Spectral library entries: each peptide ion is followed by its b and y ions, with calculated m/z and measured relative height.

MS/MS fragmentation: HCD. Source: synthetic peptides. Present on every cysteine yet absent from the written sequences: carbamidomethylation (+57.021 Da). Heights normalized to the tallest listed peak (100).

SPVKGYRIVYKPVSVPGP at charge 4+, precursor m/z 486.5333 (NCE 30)
116.071 [100.0%] <y1>
173.092 [39.0%] <y2>
185.092 [17.0%] <b2>
270.145 [26.0%] <y3>
284.160 [8.0%] <b3>
394.724 [3.0%] <b7 2+>
463.606 [3.0%] <b12 3+>
469.277 [3.0%] <b5>
496.629 [8.0%] <b13 3+>
500.801 [5.0%] <b9 2+>
525.640 [6.0%] <b14 3+>
558.663 [22.0%] <b15 3+>
582.332 [12.0%] <b10 2+>
591.014 [3.0%] <b16 3+>
610.021 [10.0%] <b17 3+>
646.380 [17.0%] <b11 2+>
694.906 [6.0%] <b12 2+>
744.440 [12.0%] <b13 2+>
788.441 [7.0%] <b7>
837.490 [9.0%] <b15 2+>
1163.657 [5.0%] <b10>

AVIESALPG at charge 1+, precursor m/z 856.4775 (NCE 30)
171.113 [15.0%] <b2>
173.092 [35.0%] <y2>
284.197 [34.0%] <b3>
286.176 [100.0%] <y3>
413.239 [31.0%] <b4>
500.271 [25.0%] <b5>
571.309 [64.0%] <b6>
684.393 [11.0%] <b7>

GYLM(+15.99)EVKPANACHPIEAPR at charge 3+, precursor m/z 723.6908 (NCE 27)
175.119 [7.3%] <y1>
221.092 [17.1%] <b2>
334.176 [12.2%] <b3>
341.698 [9.8%] <y6 2+>
343.209 [7.3%] <y3>
410.227 [7.3%] <y7 2+>
472.251 [7.3%] <y4>
610.254 [9.8%] <b5>
666.828 [58.5%] <y12 2+>
682.388 [100.0%] <y6>
709.323 [12.2%] <b6>
730.875 [43.9%] <y13 2+>
744.342 [14.6%] <b13 2+>
780.409 [12.2%] <y14 2+>
819.447 [17.1%] <y7>
844.930 [21.9%] <y15 2+>
913.932 [7.3%] <b16 2+>
918.448 [19.5%] <y16 2+>
1332.648 [14.6%] <y12>
1350.618 [12.2%] <b12>

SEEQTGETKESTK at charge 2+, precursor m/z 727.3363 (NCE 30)
147.113 [15.0%] <y1>
217.082 [78.0%] <b2>
335.193 [23.0%] <y3>
346.124 [39.0%] <b3>
464.235 [10.0%] <y4>
474.183 [14.0%] <b4>
554.778 [11.0%] <y10 2+>
575.231 [13.0%] <b5>
592.330 [11.0%] <y5>
619.299 [68.0%] <y11 2+>
683.820 [12.0%] <y12 2+>
693.378 [34.0%] <y6>
879.442 [94.0%] <y8>
980.490 [100.0%] <y9>
1108.548 [32.0%] <y10>
1119.480 [15.0%] <b10>
1237.591 [10.0%] <y11>

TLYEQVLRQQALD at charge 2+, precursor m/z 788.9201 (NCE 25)
215.139 [24.0%] <b2>
247.129 [23.0%] <y2>
318.166 [8.0%] <y3>
378.202 [11.0%] <b3>
446.225 [6.0%] <y4>
502.282 [3.0%] <b8 2+>
507.245 [9.0%] <b4>
535.801 [1.0%] <y9 2+>
566.311 [10.0%] <b9 2+>
574.283 [7.0%] <y5>
600.323 [3.0%] <y10 2+>
630.341 [58.0%] <b10 2+>
635.304 [8.0%] <b5>
665.859 [100.0%] <b11 2+>
681.854 [8.0%] <y11 2+>
722.401 [9.0%] <b12 2+>
730.384 [29.0%] <y6>
734.372 [14.0%] <b6>
843.468 [26.0%] <y7>
847.456 [7.0%] <b7>
942.537 [12.0%] <y8>
1003.557 [26.0%] <b8>
1070.595 [12.0%] <y9>
1131.616 [13.0%] <b9>
1199.638 [12.0%] <y10>
1259.674 [15.0%] <b10>
1330.711 [17.0%] <b11>
1362.701 [10.0%] <y11>

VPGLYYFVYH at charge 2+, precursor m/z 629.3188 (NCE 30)
156.077 [55.0%] <y1>
197.128 [10.0%] <b2>
254.150 [11.0%] <b3>
319.140 [39.0%] <y2>
367.234 [6.0%] <b4>
418.208 [10.0%] <y3>
446.205 [1.0%] <y6 2+>
530.297 [3.0%] <b5>
565.277 [16.0%] <y4>
579.785 [100.0%] <y9 2+>
693.361 [2.0%] <b6>
728.340 [22.0%] <y5>
840.429 [13.0%] <b7>
891.404 [28.0%] <y6>
939.497 [2.0%] <b8>
1004.488 [11.0%] <y7>
1061.509 [25.0%] <y8>
1102.561 [1.0%] <b9>
1158.562 [8.0%] <y9>

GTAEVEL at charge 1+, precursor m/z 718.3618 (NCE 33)
159.076 [10.0%] <b2>
230.114 [12.0%] <b3>
261.145 [13.0%] <y2>
359.156 [100.0%] <b4>
360.213 [9.0%] <y3>
458.225 [32.0%] <b5>
587.267 [6.0%] <b6>

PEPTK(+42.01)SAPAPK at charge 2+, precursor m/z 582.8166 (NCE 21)
227.103 [33.0%] <b2>
244.166 [6.0%] <y2>
412.255 [4.0%] <y4>
469.769 [100.0%] <y9 2+>
483.293 [2.0%] <y5>
534.290 [3.0%] <y10 2+>
570.325 [5.0%] <y6>
595.309 [2.0%] <b5>
740.430 [2.0%] <y7>
753.378 [3.0%] <b7>
841.478 [1.0%] <y8>
921.468 [5.0%] <b9>
938.531 [53.0%] <y9>
1067.573 [2.0%] <y10>

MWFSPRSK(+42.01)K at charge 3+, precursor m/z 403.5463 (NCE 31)
147.113 [24.0%] <y1>
317.218 [5.0%] <y2>
318.127 [5.0%] <b2>
329.206 [43.0%] <y5 2+>
372.722 [35.0%] <y6 2+>
404.250 [9.0%] <y3>
446.256 [81.0%] <y7 2+>
539.296 [21.0%] <y8 2+>
657.404 [86.0%] <y5>
744.436 [100.0%] <y6>
891.505 [50.0%] <y7>

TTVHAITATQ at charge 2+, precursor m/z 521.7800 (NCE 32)
147.076 [100.0%] <y1>
203.103 [5.0%] <b2>
248.124 [36.0%] <y2>
319.161 [1.0%] <y3>
362.703 [3.0%] <b7 2+>
398.222 [2.0%] <b8 2+>
420.209 [1.0%] <y4>
439.230 [18.0%] <b4>
510.267 [44.0%] <b5>
623.351 [26.0%] <b6>
724.399 [13.0%] <b7>
795.436 [9.0%] <b8>
896.484 [5.0%] <b9>

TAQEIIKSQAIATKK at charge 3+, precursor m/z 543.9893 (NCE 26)
147.113 [9.5%] <y1>
173.092 [38.1%] <b2>
301.151 [9.5%] <b3>
430.193 [14.3%] <b4>
447.293 [14.3%] <y4>
487.803 [14.3%] <y9 2+>
535.796 [9.5%] <b10 2+>
543.277 [9.5%] <b5>
560.377 [9.5%] <y5>
600.887 [38.1%] <y11 2+>
631.414 [9.5%] <y6>
665.409 [85.7%] <y12 2+>
729.438 [100.0%] <y13 2+>
764.956 [14.3%] <y14 2+>
846.504 [4.8%] <y8>

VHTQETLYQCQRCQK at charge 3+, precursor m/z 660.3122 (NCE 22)
237.135 [27.3%] <b2>
821.377 [9.1%] <y12 2+>
871.901 [100.0%] <y13 2+>

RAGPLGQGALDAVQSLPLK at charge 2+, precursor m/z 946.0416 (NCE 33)
147.113 [22.0%] <y1>
260.197 [14.0%] <y2>
285.167 [1.0%] <b3>
357.250 [100.0%] <y3>
404.725 [3.0%] <b9 2+>
461.267 [4.0%] <b10 2+>
470.334 [8.0%] <y4>
495.304 [5.0%] <b5>
518.780 [21.0%] <b11 2+>
552.325 [1.0%] <b6>
554.299 [32.0%] <b12 2+>
557.366 [8.0%] <y5>
603.833 [9.0%] <b13 2+>
667.862 [6.0%] <b14 2+>
680.384 [5.0%] <b7>
685.424 [4.0%] <y6>
711.378 [8.0%] <b15 2+>
737.405 [2.0%] <b8>
784.493 [1.0%] <y7>
808.442 [7.0%] <b9>
855.530 [5.0%] <y8>
921.526 [8.0%] <b10>
1036.553 [35.0%] <b11>
1107.591 [26.0%] <b12>
1206.659 [26.0%] <b13>
1334.718 [10.0%] <b14>
1421.750 [15.0%] <b15>
1534.834 [38.0%] <b16>
1744.970 [1.0%] <b18>